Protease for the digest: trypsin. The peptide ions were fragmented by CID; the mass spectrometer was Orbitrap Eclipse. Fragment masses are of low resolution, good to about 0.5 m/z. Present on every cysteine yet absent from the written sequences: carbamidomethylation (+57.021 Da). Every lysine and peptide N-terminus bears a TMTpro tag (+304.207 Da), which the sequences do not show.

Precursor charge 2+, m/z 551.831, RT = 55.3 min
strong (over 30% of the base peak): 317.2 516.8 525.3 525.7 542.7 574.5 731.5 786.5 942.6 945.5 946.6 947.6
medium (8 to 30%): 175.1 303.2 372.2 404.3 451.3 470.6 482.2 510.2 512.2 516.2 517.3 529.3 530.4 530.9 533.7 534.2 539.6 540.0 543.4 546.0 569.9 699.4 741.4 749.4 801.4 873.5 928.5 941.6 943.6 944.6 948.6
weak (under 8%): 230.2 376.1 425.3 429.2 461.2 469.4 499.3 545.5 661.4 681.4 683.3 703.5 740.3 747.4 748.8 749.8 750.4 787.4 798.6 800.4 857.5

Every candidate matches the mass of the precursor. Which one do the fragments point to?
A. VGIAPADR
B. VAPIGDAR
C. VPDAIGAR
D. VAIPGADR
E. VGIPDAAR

Option E.

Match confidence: 99%
Fragment annotation:
175.1 y1+
317.2 y3+
529.3 y5+
699.4 y7+
404.3 b1+
461.2 b2+
574.5 b3+
786.5 b5+
857.5 b6+
928.5 b7+
681.4 y7-H2O+
542.7 parent-H2O++
787.4 b5+ M+1